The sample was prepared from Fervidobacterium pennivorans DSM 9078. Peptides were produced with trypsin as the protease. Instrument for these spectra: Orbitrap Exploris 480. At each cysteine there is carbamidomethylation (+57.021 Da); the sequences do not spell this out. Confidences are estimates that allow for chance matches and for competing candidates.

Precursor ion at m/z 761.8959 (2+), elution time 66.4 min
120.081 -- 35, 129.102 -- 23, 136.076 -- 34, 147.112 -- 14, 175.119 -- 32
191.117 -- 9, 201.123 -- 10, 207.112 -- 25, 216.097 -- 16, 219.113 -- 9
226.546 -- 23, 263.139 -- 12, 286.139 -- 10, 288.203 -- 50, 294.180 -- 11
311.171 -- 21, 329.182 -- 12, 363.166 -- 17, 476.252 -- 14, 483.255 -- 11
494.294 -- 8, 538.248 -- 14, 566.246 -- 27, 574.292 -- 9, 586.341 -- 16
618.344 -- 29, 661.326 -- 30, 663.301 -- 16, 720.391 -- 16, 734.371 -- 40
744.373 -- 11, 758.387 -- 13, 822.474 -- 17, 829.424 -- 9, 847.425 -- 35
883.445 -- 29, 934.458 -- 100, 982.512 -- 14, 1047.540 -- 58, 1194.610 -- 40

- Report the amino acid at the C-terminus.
  The residue is arginine (R).

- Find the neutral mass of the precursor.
  M = (m/z − 1.00728) × 2 = 1521.777 Da.

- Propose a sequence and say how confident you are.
  * ISQFLSSVSNGIDR	very high

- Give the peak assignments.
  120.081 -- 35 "imm F", 129.102 -- 23 "?", 136.076 -- 34 "?", 147.112 -- 14 "?", 175.119 -- 32 "y1"
191.117 -- 9 "?", 201.123 -- 10 "b2", 207.112 -- 25 "?", 216.097 -- 16 "internal-SQ", 219.113 -- 9 "?"
226.546 -- 23 "?", 263.139 -- 12 "?", 286.139 -- 10 "internal-GID", 288.203 -- 50 "?", 294.180 -- 11 "?"
311.171 -- 21 "b3-H2O", 329.182 -- 12 "b3", 363.166 -- 17 "internal-SQF", 476.252 -- 14 "b4", 483.255 -- 11 "?"
494.294 -- 8 "?", 538.248 -- 14 "?", 566.246 -- 27 "?", 574.292 -- 9 "y5", 586.341 -- 16 "?"
618.344 -- 29 "?", 661.326 -- 30 "y6", 663.301 -- 16 "?", 720.391 -- 16 "?", 734.371 -- 40 "?"
744.373 -- 11 "?", 758.387 -- 13 "?", 822.474 -- 17 "?", 829.424 -- 9 "?", 847.425 -- 35 "y8"
883.445 -- 29 "?", 934.458 -- 100 "y9", 982.512 -- 14 "?", 1047.540 -- 58 "y10", 1194.610 -- 40 "y11"